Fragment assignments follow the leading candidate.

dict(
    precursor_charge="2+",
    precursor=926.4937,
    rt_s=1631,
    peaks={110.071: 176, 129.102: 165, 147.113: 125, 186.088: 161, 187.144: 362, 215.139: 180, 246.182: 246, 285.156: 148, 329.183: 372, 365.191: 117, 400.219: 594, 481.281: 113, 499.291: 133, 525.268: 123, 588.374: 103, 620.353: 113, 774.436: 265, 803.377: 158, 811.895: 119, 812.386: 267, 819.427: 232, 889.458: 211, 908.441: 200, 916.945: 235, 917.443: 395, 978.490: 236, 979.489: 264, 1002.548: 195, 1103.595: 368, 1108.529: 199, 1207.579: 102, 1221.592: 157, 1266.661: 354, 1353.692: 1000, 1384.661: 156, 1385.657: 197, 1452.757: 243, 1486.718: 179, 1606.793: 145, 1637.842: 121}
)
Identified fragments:
m/z 147.113: y(1) +K
m/z 246.182: y(2) +V
m/z 588.374: y(5) +KVD
m/z 774.436: y(7) +GE
m/z 889.458: y(8) +D
m/z 1002.548: y(9) +L
m/z 1103.595: y(10) +T
m/z 1266.661: y(11) +Y
m/z 1353.692: y(12) +S
m/z 1452.757: y(13) +V
m/z 1637.842: y(15) +NA
m/z 819.427: y(15)(2+)
m/z 215.139: b(2) +TI
m/z 329.183: b(3) +N
m/z 400.219: b(4) +A
m/z 499.291: b(5) +V
m/z 1606.793: b(15)
m/z 129.102: y(1)-H2O
m/z 481.281: b(5)-H2O
m/z 187.144: a(2)
m/z 186.088: internal NA
m/z 285.156: internal NAV
Sequence: TINAVSYTLDGEKVDVK (confidence 99%)
PTMs: none; Formula: C81H134N20O29; Mass error: +5.6 ppm; Explained intensity: 63%; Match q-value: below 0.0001; From protein: Glutamine cyclotransferase (Celly_2663, F0R9Y5); Residues whose order the peaks leave open: T1-I2, G11-E12, K13-D15

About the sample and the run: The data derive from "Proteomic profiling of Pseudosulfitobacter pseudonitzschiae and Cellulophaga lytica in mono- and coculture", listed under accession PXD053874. The study's record names Cellulophaga lytica and Pseudosulfitobacter pseudonitzschiae. Experimental condition: material: cells from agar colonies; medium: RMAR agar (1.2% agar). Proteolysis was carried out with trypsin. Instrument used: Orbitrap Exploris 480. Fragmentation used: HCD.